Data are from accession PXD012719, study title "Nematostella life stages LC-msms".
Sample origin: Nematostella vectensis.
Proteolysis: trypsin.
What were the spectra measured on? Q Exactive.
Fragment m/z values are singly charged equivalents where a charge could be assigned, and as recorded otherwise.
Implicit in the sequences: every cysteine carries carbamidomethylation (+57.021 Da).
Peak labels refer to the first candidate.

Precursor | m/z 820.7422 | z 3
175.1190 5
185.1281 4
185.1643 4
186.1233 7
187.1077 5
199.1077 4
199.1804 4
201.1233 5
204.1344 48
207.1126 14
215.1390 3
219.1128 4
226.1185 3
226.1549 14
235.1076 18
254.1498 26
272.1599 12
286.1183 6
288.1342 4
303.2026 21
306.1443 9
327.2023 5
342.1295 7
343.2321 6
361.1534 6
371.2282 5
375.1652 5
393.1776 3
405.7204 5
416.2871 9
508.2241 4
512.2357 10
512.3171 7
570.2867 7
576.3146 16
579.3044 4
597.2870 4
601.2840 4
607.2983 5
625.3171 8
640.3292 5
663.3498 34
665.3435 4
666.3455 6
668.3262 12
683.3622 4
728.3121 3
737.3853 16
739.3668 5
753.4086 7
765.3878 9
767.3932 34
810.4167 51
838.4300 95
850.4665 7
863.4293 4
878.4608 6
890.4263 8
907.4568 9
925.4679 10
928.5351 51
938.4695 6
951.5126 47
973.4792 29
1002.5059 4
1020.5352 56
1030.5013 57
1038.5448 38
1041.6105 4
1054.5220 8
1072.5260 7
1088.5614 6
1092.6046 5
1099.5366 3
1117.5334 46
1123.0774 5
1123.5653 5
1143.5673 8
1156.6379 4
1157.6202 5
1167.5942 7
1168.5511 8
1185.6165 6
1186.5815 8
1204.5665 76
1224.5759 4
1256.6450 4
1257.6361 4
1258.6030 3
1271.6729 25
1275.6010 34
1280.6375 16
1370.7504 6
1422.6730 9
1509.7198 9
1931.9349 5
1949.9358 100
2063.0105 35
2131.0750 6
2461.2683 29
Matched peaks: 204.1344 y2 +GK; 303.2026 y3 +V; 416.2871 y4 +L; 576.3146 y5 +C; 663.3498 y6 +S; 810.4167 y7 +F; 973.4792 y8 +Y; 1030.5013 y9 +G; 1117.5334 y10 +S; 1204.5665 y11 +S; 1275.6010 y12 +A; 1422.6730 y13 +F; 199.1077 b2 +TP; 327.2023 b3 +K; 668.3262 b6 +PED; 767.3932 b7 +V; 838.4300 b8 +A; 951.5126 b9 +I; 1038.5448 b10 +S; 1185.6165 b11 +F; 1256.6450 b12 +A; 186.1233 y2-H2O; 187.1077 y2-NH3; 1020.5352 b10-H2O; 1167.5942 b11-H2O; 890.4263 b17-H2O 2+; 640.3292 a6; 1157.6202 a11; 185.1281 int. AI; 201.1233 int. IS; 207.1126 int. SF-CO; 219.1128 int. FA; 226.1549 int. PK; 235.1076 int. SF; 254.1498 int. AIS-H2O; 272.1599 int. AIS; 288.1342 int. SFA-H2O; 306.1443 int. SFA; 342.1295 int. PED; 361.1534 int. SCL; 371.2282 int. VAIS; 393.1776 int. SFAS; 508.2241 int. FSCL; 512.2357 int. PEDVA; 625.3171 int. PEDVAI; 666.3455 int. PKPEDV
Rank 1: TPKPEDVAISFASSGYFSCLVGK (99%)
Modified residues: only the fixed ones; Formula: C111H170N26O35S; Precursor error: +0.2 ppm; Matched intensity: 64%; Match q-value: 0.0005; Source protein: Protein DD3-3 (NEMVEDRAFT_v1g237252, A7SGR6); Position in protein: 563-585; Observed mass: 2459.205 Da; Stretches of unproven order: T1-P2, P4-D6, G22-K23